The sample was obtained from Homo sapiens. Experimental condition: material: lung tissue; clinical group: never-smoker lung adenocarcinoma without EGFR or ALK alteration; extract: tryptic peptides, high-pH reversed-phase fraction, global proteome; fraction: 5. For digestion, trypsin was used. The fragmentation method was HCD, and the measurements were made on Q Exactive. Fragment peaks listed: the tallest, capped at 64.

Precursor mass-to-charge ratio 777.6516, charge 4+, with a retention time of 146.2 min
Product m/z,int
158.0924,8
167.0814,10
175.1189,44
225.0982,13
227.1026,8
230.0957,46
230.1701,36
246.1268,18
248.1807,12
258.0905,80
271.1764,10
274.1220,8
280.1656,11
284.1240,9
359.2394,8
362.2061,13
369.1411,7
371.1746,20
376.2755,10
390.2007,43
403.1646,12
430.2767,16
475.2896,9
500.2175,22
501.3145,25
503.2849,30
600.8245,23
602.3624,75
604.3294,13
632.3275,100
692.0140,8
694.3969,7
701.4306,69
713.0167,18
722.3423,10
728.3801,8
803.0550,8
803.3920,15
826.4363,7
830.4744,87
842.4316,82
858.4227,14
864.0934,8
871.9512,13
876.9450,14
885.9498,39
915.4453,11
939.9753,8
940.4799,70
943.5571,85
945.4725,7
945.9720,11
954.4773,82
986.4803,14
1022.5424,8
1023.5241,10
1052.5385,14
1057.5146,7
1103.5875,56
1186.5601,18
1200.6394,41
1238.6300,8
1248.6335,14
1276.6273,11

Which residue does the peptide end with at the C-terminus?
Arginine (R).

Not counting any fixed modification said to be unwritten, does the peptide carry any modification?
Yes, it bears a TMT 6/10/11-plex tag on the N-terminus, carbamidomethylation on C1 and carbamidomethylation on C17.

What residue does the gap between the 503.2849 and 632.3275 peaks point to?
The spacing comes out at 129.0426. That corresponds to glutamate (E), residue mass 129.0426.

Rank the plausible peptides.
(tmt)-C(cam)LEPEGAAELRLDSHPC(cam)LEVTAAALR
Probability correct: 99%

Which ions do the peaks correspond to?
158.0924 [y1-NH3+], 175.1189 [y1+], 225.0982 [internal SH], 227.1026 [internal EP], 230.0957 [internal PC(cam)-CO], 230.1701 [whole tag], 246.1268 [internal C(cam)L-CO], 258.0905 [internal PC(cam)], 271.1764 [y2-NH3+], 274.1220 [internal C(cam)L], 284.1240 [internal PEG], 359.2394 [y3+], 362.2061 [a1+], 371.1746 [internal PC(cam)L], 390.2007 [b1+], 403.1646 [internal C(cam)LE], 430.2767 [y4+], 475.2896 [a2+], 500.2175 [internal PC(cam)LE], 501.3145 [y5+], 503.2849 [b2+], 600.8245 [y11++], 602.3624 [y6+], 604.3294 [a3+], 632.3275 [b3+], 701.4306 [y7+], 722.3423 [b17+++], 728.3801 [b11++], 803.0550 [b19+++], 803.3920 [b19+++ M+1], 830.4744 [y8+], 842.4316 [b13++], 858.4227 [b5+], 876.9450 [b14-H2O++], 885.9498 [b14++], 915.4453 [b6+], 943.5571 [y9+], 945.4725 [b15-H2O++], 945.9720 [b15-NH3++], 954.4773 [b15++], 986.4803 [b7+], 1057.5146 [b8+], 1103.5875 [y10+], 1186.5601 [b9+], 1200.6394 [y11+], 1238.6300 [y23++]

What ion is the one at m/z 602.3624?
The peak at m/z 602.3624 is y6+: the last 6 residues (TAAALR), charge 1+.

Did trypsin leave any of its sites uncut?
1 missed: after R11.